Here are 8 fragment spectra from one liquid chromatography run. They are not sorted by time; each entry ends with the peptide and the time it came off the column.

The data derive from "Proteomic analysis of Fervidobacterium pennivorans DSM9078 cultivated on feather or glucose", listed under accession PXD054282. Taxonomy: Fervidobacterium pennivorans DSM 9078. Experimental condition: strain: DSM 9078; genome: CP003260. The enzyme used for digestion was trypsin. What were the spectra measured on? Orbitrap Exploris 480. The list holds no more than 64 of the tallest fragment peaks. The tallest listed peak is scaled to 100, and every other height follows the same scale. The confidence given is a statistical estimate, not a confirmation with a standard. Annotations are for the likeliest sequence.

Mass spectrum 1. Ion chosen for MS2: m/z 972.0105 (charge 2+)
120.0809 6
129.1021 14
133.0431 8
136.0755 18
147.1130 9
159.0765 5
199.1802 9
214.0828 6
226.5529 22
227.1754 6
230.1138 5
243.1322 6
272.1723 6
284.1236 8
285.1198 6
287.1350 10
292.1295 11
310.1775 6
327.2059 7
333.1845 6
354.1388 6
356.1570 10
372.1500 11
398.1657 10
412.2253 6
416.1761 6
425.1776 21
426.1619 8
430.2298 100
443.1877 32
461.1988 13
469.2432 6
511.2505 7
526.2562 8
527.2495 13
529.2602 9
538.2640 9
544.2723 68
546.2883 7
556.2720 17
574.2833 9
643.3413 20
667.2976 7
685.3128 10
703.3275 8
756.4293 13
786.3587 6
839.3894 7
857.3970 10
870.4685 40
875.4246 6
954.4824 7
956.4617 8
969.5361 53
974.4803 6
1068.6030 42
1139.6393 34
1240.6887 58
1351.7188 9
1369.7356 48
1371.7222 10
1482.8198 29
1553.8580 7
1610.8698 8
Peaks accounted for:
- y1-H2O, 129.1021
- y1, 147.1130
- int(GT), 159.0765
- b3-H2O, 214.0828
- int(TGA), 230.1138
- int(LE), 243.1322
- int(PGE), 284.1236
- int(GTGA), 287.1350
- b5-H2O, 372.1500
- int(NPGE), 398.1657
- y4, 430.2298
- b6-H2O, 443.1877
- b6, 461.1988
- y5-NH3, 527.2495
- y5, 544.2723
- a7, 546.2883
- b7-H2O, 556.2720
- b7, 574.2833
- y6, 643.3413
- b8-H2O, 685.3128
- b8, 703.3275
- y7, 756.4293
- b9-H2O, 786.3587
- b10-H2O, 857.3970
- y8, 870.4685
- b11-H2O, 956.4617
- y9, 969.5361
- b11, 974.4803
- y10, 1068.6030
- y11, 1139.6393
- y12, 1240.6887
- y13-H2O, 1351.7188
- y13, 1369.7356
- y14, 1482.8198
- y15, 1553.8580
Candidate sequences:
- SSGTGALETAVVNLVNPGEK	99%
Retention time: 86.3 min

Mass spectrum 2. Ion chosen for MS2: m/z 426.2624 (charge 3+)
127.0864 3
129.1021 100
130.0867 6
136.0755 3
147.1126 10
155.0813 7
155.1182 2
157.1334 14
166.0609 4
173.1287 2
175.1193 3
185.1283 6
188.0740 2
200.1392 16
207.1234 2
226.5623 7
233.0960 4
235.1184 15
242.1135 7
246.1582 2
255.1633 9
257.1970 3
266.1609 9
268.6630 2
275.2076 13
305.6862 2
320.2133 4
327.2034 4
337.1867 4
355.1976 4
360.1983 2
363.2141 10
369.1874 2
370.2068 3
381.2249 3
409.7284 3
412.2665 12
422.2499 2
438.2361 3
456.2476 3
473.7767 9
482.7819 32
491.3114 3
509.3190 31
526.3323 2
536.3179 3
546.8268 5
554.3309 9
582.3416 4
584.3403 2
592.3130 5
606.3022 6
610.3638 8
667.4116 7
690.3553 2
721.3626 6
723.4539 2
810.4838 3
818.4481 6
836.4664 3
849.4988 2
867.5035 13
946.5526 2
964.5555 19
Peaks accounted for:
- int(PG-CO), 127.0864
- y1-H2O, 129.1021
- y1-NH3, 130.0867
- y1, 147.1126
- int(PG), 155.0813
- a2, 157.1334
- b2, 185.1283
- int(AK), 200.1392
- int(PH-CO), 207.1234
- int(PH), 235.1184
- int(PGS), 242.1135
- y4^2, 255.1633
- y2-H2O, 257.1970
- int(HK), 266.1609
- b6-H2O^2, 268.6630
- y2, 275.2076
- y5^2, 305.6862
- int(PGSI), 355.1976
- int(PHK), 363.2141
- int(KPGS), 370.2068
- y3, 412.2665
- int(PGSIT), 456.2476
- y9-H2O^2, 473.7767
- y9^2, 482.7819
- y4-H2O, 491.3114
- y4, 509.3190
- a6, 526.3323
- b6-H2O, 536.3179
- y10^2, 546.8268
- b6, 554.3309
- y5, 610.3638
- b7, 667.4116
- y6, 723.4539
- y7, 810.4838
- y8-H2O, 849.4988
- y8, 867.5035
- y9-H2O, 946.5526
- y9, 964.5555
Candidate sequences:
- LAKPGSITPHKK	99%
Retention time: 17.4 min

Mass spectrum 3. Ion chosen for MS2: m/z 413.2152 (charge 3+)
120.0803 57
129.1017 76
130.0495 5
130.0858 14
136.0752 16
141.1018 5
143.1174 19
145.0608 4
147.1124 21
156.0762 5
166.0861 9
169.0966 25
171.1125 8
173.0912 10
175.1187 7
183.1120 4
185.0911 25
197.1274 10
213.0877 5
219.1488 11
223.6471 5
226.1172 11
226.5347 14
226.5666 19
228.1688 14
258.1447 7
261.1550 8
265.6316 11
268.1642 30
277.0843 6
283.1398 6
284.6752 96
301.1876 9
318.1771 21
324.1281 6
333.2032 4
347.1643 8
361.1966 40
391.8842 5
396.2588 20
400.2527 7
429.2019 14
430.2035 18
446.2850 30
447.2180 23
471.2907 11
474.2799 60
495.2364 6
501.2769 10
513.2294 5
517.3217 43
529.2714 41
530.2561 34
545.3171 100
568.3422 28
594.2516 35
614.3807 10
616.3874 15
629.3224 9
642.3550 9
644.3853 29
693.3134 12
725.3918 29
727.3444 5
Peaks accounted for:
- imm F, 120.0803
- y1-H2O, 129.1017
- y1-NH3, 130.0858
- y1, 147.1124
- y2, 261.1550
- y3, 318.1771
- a3, 333.2032
- y6^2, 347.1643
- b3, 361.1966
- precursor-CH4SO^3, 391.8842
- a4, 446.2850
- y4, 447.2180
- b4, 474.2799
- a5, 517.3217
- y5-CH4SO, 530.2561
- b5, 545.3171
- y5, 594.2516
- a6, 616.3874
- y6-CH4SO, 629.3224
- b6, 644.3853
Candidate sequences:
- RFGIAVM[Oxidation]EGNK	99%
Retention time: 28.6 min

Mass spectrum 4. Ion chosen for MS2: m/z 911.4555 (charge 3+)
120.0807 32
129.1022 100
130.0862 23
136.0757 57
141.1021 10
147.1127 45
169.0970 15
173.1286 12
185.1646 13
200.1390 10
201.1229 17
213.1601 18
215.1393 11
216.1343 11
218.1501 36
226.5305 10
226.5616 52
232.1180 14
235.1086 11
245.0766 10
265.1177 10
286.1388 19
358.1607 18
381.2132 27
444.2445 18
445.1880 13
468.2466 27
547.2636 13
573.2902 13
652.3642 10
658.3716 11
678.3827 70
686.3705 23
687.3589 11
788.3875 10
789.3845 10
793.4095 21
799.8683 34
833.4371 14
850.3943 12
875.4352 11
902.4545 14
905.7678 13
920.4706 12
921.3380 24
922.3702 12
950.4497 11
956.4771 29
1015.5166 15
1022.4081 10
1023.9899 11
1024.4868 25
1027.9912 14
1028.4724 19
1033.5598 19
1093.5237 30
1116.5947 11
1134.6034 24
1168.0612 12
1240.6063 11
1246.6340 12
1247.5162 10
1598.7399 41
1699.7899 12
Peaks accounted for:
- imm F, 120.0807
- y1-H2O, 129.1022
- y1-NH3, 130.0862
- imm Y, 136.0757
- y1, 147.1127
- y2-H2O, 200.1390
- y2-NH3, 201.1229
- int(LT), 215.1393
- b2, 216.1343
- y2, 218.1501
- int(FS), 235.1086
- int(DE), 245.0766
- int(IDE), 358.1607
- y3, 381.2132
- b4, 444.2445
- y4, 468.2466
- y9^2, 547.2636
- b5, 573.2902
- y6, 678.3827
- b6, 686.3705
- y7, 793.4095
- y13^2, 799.8683
- b7, 833.4371
- y14^2, 850.3943
- b8-H2O, 902.4545
- precursor-NH3^3, 905.7678
- b8, 920.4706
- y16^2, 950.4497
- y8, 956.4771
- y17^2, 1023.9899
- y17^2 isotope, 1024.4868
- b17^2, 1027.9912
- b9, 1033.5598
- y9, 1093.5237
- b10-H2O, 1116.5947
- b10, 1134.6034
- b20-NH3^2, 1168.0612
- y10, 1240.6063
- y13, 1598.7399
- y14, 1699.7899
Candidate sequences:
- KSIDEIFSLTPTC[Carbamidomethyl]FHYDPISYAK	90%
Retention time: 87.2 min

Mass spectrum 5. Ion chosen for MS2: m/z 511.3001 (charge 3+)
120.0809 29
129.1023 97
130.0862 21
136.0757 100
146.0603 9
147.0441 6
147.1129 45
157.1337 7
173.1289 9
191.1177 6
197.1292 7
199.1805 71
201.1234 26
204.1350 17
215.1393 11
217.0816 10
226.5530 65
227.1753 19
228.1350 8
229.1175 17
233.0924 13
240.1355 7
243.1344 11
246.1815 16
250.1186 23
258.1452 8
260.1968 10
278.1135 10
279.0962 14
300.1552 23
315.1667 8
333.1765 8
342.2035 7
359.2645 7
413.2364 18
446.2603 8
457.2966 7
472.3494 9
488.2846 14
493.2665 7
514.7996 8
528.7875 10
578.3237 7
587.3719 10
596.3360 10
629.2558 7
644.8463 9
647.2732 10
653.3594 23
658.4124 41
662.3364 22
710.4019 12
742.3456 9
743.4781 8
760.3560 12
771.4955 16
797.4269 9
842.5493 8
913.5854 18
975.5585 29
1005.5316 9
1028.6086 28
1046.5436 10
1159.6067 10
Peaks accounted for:
- y1-H2O, 129.1023
- y1-NH3, 130.0862
- imm Y, 136.0757
- y1, 147.1129
- a2, 199.1805
- b2, 227.1753
- y2, 260.1968
- y3, 359.2645
- y8^2, 457.2966
- y9^2, 514.7996
- y10^2, 596.3360
- y11-NH3^2, 644.8463
- y11^2, 653.3594
- y6, 743.4781
- y7, 842.5493
- y8, 913.5854
- y9, 1028.6086
Candidate sequences:
- IINYDAVIRDVLK	99%
Retention time: 85.5 min

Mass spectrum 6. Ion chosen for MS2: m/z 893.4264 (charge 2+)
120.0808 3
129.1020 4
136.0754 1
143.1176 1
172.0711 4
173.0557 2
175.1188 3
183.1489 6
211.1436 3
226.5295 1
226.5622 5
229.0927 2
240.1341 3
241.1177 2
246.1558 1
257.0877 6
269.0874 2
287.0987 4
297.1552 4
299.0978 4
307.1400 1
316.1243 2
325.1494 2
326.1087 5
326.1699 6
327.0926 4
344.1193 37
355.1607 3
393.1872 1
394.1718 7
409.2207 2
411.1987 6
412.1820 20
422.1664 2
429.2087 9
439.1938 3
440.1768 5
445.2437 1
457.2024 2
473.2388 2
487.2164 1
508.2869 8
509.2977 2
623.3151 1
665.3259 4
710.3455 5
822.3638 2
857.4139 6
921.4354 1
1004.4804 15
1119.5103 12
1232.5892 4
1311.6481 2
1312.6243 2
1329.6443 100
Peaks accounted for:
- imm F, 120.0808
- imm Y, 136.0754
- int(GN), 172.0711
- b2, 173.0557
- y1, 175.1188
- int(IP-CO), 183.1489
- int(IP), 211.1436
- int(GNG), 229.0927
- y2, 246.1558
- b3-H2O, 269.0874
- b3, 287.0987
- a4, 316.1243
- b4-H2O, 326.1087
- int(PLD), 326.1699
- b4-NH3, 327.0926
- b4, 344.1193
- y3, 409.2207
- a5, 429.2087
- b5-H2O, 439.1938
- b5-NH3, 440.1768
- b5, 457.2024
- int(PLDF), 473.2388
- y4, 508.2869
- y5, 623.3151
- y11^2, 665.3259
- y6, 710.3455
- y7, 857.4139
- y8, 1004.4804
- y9, 1119.5103
- y10, 1232.5892
- y11-NH3, 1312.6243
- y11, 1329.6443
Candidate sequences:
- DGNGIPLDFFSDVYAR	99%
Retention time: 99.1 min

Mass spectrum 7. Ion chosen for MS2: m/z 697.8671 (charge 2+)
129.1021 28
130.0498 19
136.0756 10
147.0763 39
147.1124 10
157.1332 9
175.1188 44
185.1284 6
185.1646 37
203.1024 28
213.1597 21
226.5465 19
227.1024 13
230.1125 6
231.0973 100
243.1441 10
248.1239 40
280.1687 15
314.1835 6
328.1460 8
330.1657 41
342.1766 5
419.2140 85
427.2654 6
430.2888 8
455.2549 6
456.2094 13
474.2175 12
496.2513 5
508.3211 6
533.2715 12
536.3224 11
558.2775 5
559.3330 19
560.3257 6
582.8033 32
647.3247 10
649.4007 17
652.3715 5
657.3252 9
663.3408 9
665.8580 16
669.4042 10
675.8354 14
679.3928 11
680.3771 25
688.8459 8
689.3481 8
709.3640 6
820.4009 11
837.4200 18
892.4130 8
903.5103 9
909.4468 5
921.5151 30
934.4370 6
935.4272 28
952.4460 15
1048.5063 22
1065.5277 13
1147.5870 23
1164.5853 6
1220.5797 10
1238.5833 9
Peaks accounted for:
- y1-NH3, 130.0498
- y1, 147.0763
- a2, 185.1646
- b2, 213.1597
- y2-H2O, 230.1125
- y2-NH3, 231.0973
- y2, 248.1239
- y4-H2O, 456.2094
- y4, 474.2175
- a5, 508.3211
- b5, 536.3224
- b6, 649.4007
- precursor-NH3^2, 689.3481
- b9-H2O, 903.5103
- b9, 921.5151
Candidate sequences:
- VIVSHIGTNPETQ	99%
Retention time: 37.0 min

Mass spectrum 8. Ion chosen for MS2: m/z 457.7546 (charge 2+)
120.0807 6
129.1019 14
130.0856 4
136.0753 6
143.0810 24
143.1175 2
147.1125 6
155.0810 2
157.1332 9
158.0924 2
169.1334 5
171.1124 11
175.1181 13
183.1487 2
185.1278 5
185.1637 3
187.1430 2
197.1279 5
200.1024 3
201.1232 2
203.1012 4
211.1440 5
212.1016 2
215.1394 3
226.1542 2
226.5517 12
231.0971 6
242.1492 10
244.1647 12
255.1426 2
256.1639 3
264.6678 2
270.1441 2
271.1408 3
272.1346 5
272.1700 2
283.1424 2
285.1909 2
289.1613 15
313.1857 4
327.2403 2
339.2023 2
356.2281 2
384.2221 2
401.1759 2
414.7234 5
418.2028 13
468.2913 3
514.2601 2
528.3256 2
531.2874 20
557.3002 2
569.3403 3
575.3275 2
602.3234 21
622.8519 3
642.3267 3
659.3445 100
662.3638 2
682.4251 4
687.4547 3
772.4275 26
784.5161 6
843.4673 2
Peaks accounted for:
- b2, 143.0810
- int(LG-CO), 143.1175
- int(AL-CO), 157.1332
- y1-NH3, 158.0924
- int(LG), 171.1124
- y1, 175.1181
- int(AL), 185.1278
- int(ALG), 242.1492
- b3, 256.1639
- y2-NH3, 272.1346
- a4, 285.1909
- y2, 289.1613
- b4, 313.1857
- a5, 356.2281
- b5, 384.2221
- y3-NH3, 401.1759
- y3, 418.2028
- y4-NH3, 514.2601
- y4, 531.2874
- y5, 602.3234
- y6, 659.3445
- y7, 772.4275
- y8, 843.4673
Candidate sequences:
- AALGAIQ[Deamidated]NR	98%
Retention time: 29.0 min